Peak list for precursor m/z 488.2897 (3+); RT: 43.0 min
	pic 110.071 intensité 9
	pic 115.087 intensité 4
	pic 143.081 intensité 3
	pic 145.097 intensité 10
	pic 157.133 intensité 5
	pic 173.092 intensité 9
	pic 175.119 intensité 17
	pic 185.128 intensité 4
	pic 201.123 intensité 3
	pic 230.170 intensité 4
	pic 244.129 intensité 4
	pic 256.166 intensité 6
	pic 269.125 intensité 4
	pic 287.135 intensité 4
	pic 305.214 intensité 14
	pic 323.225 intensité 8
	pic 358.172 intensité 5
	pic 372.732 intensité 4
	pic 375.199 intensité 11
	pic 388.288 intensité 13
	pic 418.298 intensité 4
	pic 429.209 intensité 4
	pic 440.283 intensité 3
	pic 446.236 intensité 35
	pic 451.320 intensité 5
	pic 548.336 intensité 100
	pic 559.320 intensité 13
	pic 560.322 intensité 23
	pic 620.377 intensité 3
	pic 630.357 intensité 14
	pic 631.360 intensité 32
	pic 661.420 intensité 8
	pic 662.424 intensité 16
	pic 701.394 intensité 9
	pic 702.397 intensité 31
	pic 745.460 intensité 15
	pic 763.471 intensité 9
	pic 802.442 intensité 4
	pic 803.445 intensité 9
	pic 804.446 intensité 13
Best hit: K[+304.2071]DITAALAAER (80%) or [+304.2071]-KDITAALAAER (20%)
The site of the modification is ambiguous.
Source protein: Dynamin-1 (Dnm1, P21575); Measured neutral mass: 1461.847 Da
Fragment ions (first sequence):
115.087  int(AA-CO)
143.081  int(AA)
145.097  int(TA-CO)
157.133  int(AL-CO)
173.092  int(TA)
175.119  y(1)
185.128  int(AL)
244.129  int(TAA)
256.166  int(AAL)
287.135  y(2)-NH3
305.214  intact tag
358.172  y(3)-NH3
372.732  b(4)-H2O(2+)
375.199  y(3)
429.209  y(4)-NH3
446.236  y(4)
548.336  b(2)
559.320  y(5)
630.357  y(6)
661.420  b(3)
701.394  y(7)
802.442  y(8)

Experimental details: The origin of the sample is Rattus norvegicus. enzyme=trypsin. Spectrometer: Q Exactive HF.